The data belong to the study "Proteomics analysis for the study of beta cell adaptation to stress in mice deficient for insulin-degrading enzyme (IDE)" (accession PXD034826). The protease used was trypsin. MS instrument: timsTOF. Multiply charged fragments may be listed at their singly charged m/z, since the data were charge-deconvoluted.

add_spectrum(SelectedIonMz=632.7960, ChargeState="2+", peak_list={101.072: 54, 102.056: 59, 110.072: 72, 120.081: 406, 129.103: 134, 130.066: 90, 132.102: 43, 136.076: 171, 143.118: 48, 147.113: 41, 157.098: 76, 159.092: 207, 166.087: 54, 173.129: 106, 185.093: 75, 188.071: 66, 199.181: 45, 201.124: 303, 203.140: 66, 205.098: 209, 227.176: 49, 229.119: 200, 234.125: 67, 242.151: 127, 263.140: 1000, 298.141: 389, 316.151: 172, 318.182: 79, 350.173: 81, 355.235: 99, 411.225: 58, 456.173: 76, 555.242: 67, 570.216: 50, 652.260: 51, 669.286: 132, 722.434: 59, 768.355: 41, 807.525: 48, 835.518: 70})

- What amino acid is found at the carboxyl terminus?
  That is phenylalanine (F).

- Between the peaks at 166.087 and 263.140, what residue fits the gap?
  The distance between the peaks is 97.053, which fits the residue mass of proline (P), 97.053.

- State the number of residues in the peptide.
  11 residues long.

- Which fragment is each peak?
  166.087 is y(1) +F; 263.140 is y(2) +P; 350.173 is y(3) +S; 456.173 is b(4); 570.216 is b(5) +N; 669.286 is b(6) +V; 768.355 is b(7) +V; 652.260 is b(6)-NH3; 555.242 is internal PDENV; 102.056 is Imm-E; 120.081 is Imm-F

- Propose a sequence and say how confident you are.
  NPDENVVFSPF
Match confidence: high, 99%